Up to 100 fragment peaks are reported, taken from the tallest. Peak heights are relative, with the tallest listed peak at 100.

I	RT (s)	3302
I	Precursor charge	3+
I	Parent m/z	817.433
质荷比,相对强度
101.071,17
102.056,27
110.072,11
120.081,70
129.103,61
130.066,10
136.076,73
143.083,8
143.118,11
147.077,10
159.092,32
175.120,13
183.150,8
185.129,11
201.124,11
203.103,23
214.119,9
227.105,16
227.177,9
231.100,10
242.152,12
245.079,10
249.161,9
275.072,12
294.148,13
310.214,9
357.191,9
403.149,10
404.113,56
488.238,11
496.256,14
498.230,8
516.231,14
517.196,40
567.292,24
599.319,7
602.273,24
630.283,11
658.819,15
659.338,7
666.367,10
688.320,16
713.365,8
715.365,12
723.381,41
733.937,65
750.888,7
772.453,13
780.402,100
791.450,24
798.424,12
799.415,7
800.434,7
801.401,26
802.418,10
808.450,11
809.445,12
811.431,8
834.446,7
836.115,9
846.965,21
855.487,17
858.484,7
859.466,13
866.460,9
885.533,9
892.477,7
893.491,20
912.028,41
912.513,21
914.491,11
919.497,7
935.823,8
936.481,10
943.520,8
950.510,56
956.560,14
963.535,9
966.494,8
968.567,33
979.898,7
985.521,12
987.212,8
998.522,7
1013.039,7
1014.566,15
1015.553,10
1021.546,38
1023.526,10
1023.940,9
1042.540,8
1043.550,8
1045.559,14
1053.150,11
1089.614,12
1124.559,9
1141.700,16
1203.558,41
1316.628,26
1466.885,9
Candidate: DTEGLPMKMAEIIAGLGGVAYSAR
Chance of being right: 0.90
Modified residues: none; Calculated mass: 2449.2345 Da; Bonds covered: 14 of 23; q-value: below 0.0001; Measured neutral mass: 2449.277 Da; Order not fixed by the main ion series: D1-G4, M7-E11, Y21-A23
Ions assigned: E immonium 102.056 | Y immonium 136.076 | y1 175.120 | internal GGV 214.119 | internal IAG 242.152 | b4 403.149 | a5 488.238 | y4 496.256 | b5-H2O 498.230 | b5 516.231 | y5 567.292 | b11++ 602.273 | b12++ 658.819 | y6 666.367 | internal PMKMAE 688.320 | b13++ 715.365 | y7 723.381 | b14++ 750.888 | y8 780.402 | precursor-H2O+++ 811.431 | y9 893.491 | y18++ 919.497 | y10 950.510 | y20-H2O++ 1015.553 | y11 1021.546 | b11 1203.558 | b12 1316.628

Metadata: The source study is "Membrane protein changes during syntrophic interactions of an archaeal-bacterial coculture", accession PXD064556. Species listed for the study: Nitratidesulfovibrio vulgaris str. Hildenborough and Methanococcus maripaludis S2. Experimental condition: material: whole cells; medium: CCMA medium, anaerobic, 37 °C; time: stationary phase. Protein cleavage by trypsin. Data were collected with HCD fragmentation on Orbitrap Exploris 480.